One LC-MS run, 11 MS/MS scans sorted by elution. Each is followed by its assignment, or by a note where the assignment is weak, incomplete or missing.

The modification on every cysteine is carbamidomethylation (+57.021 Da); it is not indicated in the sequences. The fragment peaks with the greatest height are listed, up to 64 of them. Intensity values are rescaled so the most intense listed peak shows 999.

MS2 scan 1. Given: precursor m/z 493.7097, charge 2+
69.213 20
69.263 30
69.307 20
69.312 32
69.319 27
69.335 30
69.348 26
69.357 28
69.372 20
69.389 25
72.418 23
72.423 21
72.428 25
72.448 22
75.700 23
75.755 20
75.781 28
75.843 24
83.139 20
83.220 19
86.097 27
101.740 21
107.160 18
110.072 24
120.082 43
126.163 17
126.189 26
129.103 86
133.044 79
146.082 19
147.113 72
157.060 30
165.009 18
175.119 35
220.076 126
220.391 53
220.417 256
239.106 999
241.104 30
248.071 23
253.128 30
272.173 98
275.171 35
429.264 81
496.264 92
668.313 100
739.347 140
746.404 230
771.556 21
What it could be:
1. CSAGDSHPR (confident, 99%)
Mass error: +1.3 ppm
Backbone bonds with an ion: 5 of 8
Order not fixed by the main ion series: C1-S2, G4-D5, S6-H7
Fragment annotation:
175.119  y1
272.173  y2
496.264  y4
668.313  y6
739.347  y7
248.071  b2
133.044  a1
220.076  a2
110.072  imm. H

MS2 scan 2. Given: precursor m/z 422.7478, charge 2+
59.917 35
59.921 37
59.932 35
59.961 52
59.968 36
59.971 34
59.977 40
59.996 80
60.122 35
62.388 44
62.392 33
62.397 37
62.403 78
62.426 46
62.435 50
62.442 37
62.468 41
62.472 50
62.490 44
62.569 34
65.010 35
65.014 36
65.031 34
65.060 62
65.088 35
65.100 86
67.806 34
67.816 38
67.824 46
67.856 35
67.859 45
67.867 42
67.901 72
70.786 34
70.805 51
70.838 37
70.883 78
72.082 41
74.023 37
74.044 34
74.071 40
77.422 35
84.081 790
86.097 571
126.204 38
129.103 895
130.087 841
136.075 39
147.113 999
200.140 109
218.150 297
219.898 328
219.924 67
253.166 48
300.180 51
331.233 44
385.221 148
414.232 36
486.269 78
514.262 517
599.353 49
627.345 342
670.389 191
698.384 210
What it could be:
1. IRDELAK (fairly confident, 90%)
Mass error: -0.4 ppm
Backbone bonds with an ion: 4 of 6
Order not fixed by the main ion series: I1-D3
Fragment annotation:
147.113  y1
218.150  y2
331.233  y3
385.221  b3
514.262  b4
627.345  b5
698.384  b6
129.103  y1-H2O
130.087  y1-NH3
200.140  y2-H2O
253.166  b2-NH3
486.269  a4
599.353  a5
670.389  a6
414.232  precursor-NH3++
84.081  imm. K-NH3
86.097  imm. L/I

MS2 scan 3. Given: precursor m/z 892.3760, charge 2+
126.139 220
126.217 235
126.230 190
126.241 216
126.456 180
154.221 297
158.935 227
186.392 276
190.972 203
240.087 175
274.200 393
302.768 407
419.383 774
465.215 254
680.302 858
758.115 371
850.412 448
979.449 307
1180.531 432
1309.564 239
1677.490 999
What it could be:
1. GSNSEESNEGINTCASK (fairly confident, 90%)
Mass error: +2.7 ppm
Backbone bonds with an ion: 6 of 16
Order not fixed by the main ion series: G1-E5, S7-N8, G10-I11, N12-T13, C14-K17
Fragment annotation:
465.215  y4
680.302  y6
850.412  y8
979.449  y9
1180.531  y11
1309.564  y12

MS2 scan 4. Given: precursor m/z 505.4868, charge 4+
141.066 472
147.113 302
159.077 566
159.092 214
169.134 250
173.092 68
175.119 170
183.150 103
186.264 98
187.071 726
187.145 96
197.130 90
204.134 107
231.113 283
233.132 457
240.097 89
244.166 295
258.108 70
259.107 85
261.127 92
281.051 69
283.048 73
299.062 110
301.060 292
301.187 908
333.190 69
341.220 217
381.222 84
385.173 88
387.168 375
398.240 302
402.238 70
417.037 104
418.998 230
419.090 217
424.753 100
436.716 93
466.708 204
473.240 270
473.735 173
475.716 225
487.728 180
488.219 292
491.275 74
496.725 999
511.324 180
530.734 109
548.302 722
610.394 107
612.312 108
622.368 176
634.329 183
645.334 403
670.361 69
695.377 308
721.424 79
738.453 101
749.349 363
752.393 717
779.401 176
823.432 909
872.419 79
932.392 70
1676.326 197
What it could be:
1. LHEHHDYQWQPSQSAR (fairly confident, 90%)
Mass error: +1.9 ppm
Backbone bonds with an ion: 7 of 15
Order not fixed by the main ion series: L1-H4, H5-D6, W9-Q10, P11-Q13, S14-A15
Fragment annotation:
175.119  y1
333.190  y3
645.334  y6
173.092  b4+++
385.173  b6++
932.392  b7
466.708  b7++
530.734  b8++
159.092  imm. W
Probable co-eluting peptide: SGQQVLGPPK (2+, m/z 505.78): y1 147.113, y2 244.166, y3 341.220, y4 398.240, y5 511.324, y6 610.394, y7 738.453

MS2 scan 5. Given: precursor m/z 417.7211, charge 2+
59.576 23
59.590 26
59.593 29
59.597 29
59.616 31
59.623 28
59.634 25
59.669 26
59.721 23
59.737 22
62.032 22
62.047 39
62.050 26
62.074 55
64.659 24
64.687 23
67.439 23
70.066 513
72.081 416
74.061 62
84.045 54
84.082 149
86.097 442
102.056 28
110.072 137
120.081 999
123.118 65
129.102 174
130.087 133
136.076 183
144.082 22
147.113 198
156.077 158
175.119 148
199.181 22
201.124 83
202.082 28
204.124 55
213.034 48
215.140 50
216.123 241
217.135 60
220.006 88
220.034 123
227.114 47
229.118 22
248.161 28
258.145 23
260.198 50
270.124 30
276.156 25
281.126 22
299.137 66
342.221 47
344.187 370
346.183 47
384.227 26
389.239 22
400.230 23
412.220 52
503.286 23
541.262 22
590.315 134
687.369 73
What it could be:
1. FPSNLEK (confident, 99%)
Mass error: -0.8 ppm
Backbone bonds with an ion: 6 of 6
Order not fixed by the main ion series: none
Fragment annotation:
147.113  y1
276.156  y2
389.239  y3
503.286  y4
590.315  y5
687.369  y6
344.187  y6++
129.102  y1-H2O
130.087  y1-NH3
258.145  y2-H2O
217.135  a2
202.082  int SN
281.126  int PSN-H2O
299.137  int PSN
412.220  int PSNL
541.262  int PSNLE
70.066  imm. P
84.045  imm. E-H2O
84.082  imm. K-NH3
86.097  imm. L/I
102.056  imm. E
120.081  imm. F

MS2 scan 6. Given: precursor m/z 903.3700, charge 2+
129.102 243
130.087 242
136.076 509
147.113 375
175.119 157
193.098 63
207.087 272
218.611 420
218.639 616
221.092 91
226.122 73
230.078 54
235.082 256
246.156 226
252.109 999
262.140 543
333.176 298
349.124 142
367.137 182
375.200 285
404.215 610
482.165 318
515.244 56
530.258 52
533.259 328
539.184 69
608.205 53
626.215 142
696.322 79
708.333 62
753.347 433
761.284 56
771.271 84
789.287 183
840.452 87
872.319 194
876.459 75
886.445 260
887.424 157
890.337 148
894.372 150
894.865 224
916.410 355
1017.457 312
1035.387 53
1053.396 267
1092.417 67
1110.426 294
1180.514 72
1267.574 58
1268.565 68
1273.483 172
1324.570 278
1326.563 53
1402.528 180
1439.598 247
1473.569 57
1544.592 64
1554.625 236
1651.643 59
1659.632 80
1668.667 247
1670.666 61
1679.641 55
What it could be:
1. HNDDGSYTYGYEAADK (confident, 99%)
Mass error: +4.3 ppm
Backbone bonds with an ion: 15 of 15
Order not fixed by the main ion series: none
Fragment annotation:
147.113  y1
262.140  y2
333.176  y3
404.215  y4
533.259  y5
696.322  y6
753.347  y7
916.410  y8
1017.457  y9
1180.514  y10
1324.570  y12
1439.598  y13
1554.625  y14
1668.667  y15
252.109  b2
367.137  b3
482.165  b4
539.184  b5
626.215  b6
789.287  b7
890.337  b8
1053.396  b9
1110.426  b10
1273.483  b11
1402.528  b12
1473.569  b13
1544.592  b14
1659.632  b15
129.102  y1-H2O
130.087  y1-NH3
515.244  y5-H2O
1651.643  y15-NH3
235.082  b2-NH3
349.124  b3-H2O
608.205  b6-H2O
771.271  b7-H2O
872.319  b8-H2O
1035.387  b9-H2O
1092.417  b10-H2O
761.284  a7
894.372  precursor-H2O++
894.865  precursor-NH3++
193.098  int YG-CO
221.092  int YG
230.078  int ND
136.076  imm. Y

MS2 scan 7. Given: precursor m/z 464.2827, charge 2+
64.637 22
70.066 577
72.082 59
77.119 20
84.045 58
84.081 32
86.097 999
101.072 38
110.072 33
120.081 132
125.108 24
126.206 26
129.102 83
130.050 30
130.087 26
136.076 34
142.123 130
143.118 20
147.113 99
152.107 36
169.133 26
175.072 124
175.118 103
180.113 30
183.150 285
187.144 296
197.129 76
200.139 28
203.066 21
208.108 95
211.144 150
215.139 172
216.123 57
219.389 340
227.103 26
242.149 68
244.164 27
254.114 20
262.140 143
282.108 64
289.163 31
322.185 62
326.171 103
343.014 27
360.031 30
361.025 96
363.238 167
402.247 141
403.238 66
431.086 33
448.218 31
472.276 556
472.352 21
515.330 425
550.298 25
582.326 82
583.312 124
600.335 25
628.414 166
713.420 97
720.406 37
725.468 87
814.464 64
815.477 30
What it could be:
1. LTIQPLDK (fairly confident, 90%)
Mass error: +7.7 ppm
Backbone bonds with an ion: 6 of 7
Order not fixed by the main ion series: P5-L6
Fragment annotation:
147.113  y1
262.140  y2
472.276  y4
600.335  y5
713.420  y6
814.464  y7
215.139  b2
129.102  y1-H2O
130.087  y1-NH3
582.326  y5-H2O
583.312  y5-NH3
197.129  b2-H2O
187.144  a2
183.150  int PL-CO
211.144  int PL
242.149  int IQ
326.171  int PLD
70.066  imm. P
84.045  imm. Q-NH3
84.081  imm. K-NH3
86.097  imm. L/I
101.072  imm. Q
Probable co-eluting peptide: DSPLLINR (2+, m/z 464.27): y1 175.118, b2 203.066, y2 289.163, y3 402.247, y4 515.330, y5 628.414, y6 725.468

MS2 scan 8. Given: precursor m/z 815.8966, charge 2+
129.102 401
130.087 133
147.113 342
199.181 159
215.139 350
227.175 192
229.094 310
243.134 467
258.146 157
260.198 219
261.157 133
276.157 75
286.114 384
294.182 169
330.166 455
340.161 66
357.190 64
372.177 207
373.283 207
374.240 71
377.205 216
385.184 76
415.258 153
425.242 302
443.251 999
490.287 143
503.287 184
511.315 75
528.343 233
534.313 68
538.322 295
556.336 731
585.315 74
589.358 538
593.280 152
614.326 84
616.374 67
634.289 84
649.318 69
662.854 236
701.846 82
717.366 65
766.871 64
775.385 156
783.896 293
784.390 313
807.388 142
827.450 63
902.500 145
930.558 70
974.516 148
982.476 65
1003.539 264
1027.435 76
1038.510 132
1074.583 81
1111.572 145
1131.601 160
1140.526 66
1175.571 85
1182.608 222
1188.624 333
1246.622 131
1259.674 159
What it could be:
1. NNGVAHFLEHM[+15.9949]AFK (confident, 99%)
Mass error: +4.0 ppm
Backbone bonds with an ion: 8 of 13
Order not fixed by the main ion series: F7-E9, H10-A12
Fragment annotation:
147.113  y1
294.182  y2
649.318  y5
1038.510  y8
1175.571  y9
701.846  y12++
229.094  b2
286.114  b3
385.184  b4
593.280  b6
982.476  b9
129.102  y1-H2O
130.087  y1-NH3
585.315  y5-CH4SO
974.516  y8-CH4SO
1111.572  y9-CH4SO
1182.608  y10-CH4SO
357.190  a4
783.896  precursor-CH4SO++
807.388  precursor-NH3++
Probable co-eluting peptide: LEEAGGATSAQIELNK (2+, m/z 815.92): b2 243.134, y2 261.157, b3 372.177, y3 374.240, y4 503.287, y8 902.500, y9 1003.539, y10 1074.583, y11 1131.601, y12 1188.624

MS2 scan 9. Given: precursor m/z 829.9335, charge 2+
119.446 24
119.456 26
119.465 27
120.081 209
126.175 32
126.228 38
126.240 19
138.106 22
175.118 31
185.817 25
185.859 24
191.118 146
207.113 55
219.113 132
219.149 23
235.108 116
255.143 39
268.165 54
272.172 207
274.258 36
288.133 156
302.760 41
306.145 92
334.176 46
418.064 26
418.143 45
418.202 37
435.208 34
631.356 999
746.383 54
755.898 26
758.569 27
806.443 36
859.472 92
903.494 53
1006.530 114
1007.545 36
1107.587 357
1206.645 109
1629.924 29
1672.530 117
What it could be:
1. AFSFVTFLDPYVPR (confident, 99%)
Mass error: +1.2 ppm
Backbone bonds with an ion: 10 of 13
Order not fixed by the main ion series: A1-F2, P10-V12
Fragment annotation:
175.118  y1
272.172  y2
631.356  y5
746.383  y6
859.472  y7
1006.530  y8
1107.587  y9
1206.645  y10
219.113  b2
306.145  b3
255.143  y2-NH3
288.133  b3-H2O
435.208  b4-H2O
191.118  a2
207.113  int FS-CO
235.108  int FS
334.176  int SFV
120.081  imm. F

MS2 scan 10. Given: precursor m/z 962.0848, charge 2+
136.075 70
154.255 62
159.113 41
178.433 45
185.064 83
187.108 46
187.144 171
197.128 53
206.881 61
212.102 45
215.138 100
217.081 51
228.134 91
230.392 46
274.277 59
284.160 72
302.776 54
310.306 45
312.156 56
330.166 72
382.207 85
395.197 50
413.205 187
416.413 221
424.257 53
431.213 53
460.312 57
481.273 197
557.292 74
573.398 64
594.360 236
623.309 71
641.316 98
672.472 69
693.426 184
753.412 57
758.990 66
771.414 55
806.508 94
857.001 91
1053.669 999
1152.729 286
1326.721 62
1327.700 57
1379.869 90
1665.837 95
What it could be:
1. TLSELNLVPNAVVLVLTK (fairly confident, 90%)
Mass error: +5.1 ppm
Backbone bonds with an ion: 8 of 17
Order not fixed by the main ion series: T1-L2, S3-E4, N6-L7, P9-V12, V15-K18
Fragment annotation:
460.312  y4
573.398  y5
672.472  y6
1053.669  y10
1152.729  y11
1379.869  y13
215.138  b2
431.213  b4
771.414  b7
197.128  b2-H2O
284.160  b3-H2O
413.205  b4-H2O
641.316  b6-NH3
753.412  b7-H2O
187.144  a2
212.102  int PN
217.081  int SE
228.134  int LN
312.156  int LSE-H2O
330.166  int LSE
382.207  int VPNA
424.257  int NLVP
481.273  int PNAVV
594.360  int PNAVVL

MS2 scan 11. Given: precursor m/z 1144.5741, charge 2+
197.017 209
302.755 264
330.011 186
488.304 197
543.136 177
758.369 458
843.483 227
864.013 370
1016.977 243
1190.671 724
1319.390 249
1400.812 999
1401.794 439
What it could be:
1. EEENGNTNPITFVQNLLDLK (tentative, 60%)
2. anything else (tentative, 40%)
Fragment annotation:
488.304  y4
843.483  y7
1190.671  y10
1400.812  y12

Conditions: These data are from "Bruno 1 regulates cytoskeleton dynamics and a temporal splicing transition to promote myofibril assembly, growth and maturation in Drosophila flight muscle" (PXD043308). Sampled organism(s): Drosophila melanogaster. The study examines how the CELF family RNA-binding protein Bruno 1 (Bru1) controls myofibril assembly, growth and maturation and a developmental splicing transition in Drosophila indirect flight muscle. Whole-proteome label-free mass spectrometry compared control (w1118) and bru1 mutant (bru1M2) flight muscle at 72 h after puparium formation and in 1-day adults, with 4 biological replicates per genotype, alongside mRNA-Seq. Sample conditions: material: flight muscle. The digesting enzyme was trypsin. The mass spectrometer used was Q Exactive HF, with HCD as the fragmentation method.